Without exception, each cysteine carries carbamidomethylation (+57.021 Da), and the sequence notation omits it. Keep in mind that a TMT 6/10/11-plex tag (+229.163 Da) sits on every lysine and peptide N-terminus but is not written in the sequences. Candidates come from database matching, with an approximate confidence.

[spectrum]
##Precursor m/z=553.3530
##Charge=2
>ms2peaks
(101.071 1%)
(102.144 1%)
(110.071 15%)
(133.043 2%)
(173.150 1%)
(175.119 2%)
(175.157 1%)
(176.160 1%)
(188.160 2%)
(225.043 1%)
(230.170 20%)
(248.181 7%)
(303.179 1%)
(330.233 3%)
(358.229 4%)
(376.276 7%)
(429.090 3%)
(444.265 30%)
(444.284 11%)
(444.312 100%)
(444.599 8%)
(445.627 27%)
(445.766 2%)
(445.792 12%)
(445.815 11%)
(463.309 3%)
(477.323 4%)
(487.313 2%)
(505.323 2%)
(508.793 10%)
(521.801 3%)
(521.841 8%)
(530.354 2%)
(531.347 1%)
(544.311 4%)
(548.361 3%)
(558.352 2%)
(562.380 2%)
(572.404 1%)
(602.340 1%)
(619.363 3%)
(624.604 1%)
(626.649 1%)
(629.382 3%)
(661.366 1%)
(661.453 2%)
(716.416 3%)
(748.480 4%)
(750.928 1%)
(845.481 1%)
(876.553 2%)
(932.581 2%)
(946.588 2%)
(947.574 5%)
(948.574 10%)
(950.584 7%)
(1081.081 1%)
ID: AGSVVSK
Chance of being right: 90%
Mods: only the fixed ones
Formula: C43[13C]8H90N10[15N]2O14
Calculated monoisotopic mass: 1104.6909 Da
Share of listed intensity explained: 12%
Cleavages seen: 5 of 6
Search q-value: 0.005
Neutral mass: 1104.691 Da
Annotation: {"376.276": "y1+", "463.309": "y2+", "562.380": "y3+", "661.453": "y4+", "748.480": "y5+", "358.229": "b2+", "330.233": "a2+", "230.170": "intact tag"}

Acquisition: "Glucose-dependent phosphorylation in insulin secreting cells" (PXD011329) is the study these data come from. The material is from Rattus norvegicus. The sample: strain: INS-1E; material: cell lysate; medium: Krebs-Ringer bicarbonate HEPES buffer; multiplexed conditions: high glucose 16.7 mM and low glucose 2.5 mM at 5, 30 and 60 min. Digestion enzyme: trypsin. Data were collected on LTQ Orbitrap Elite.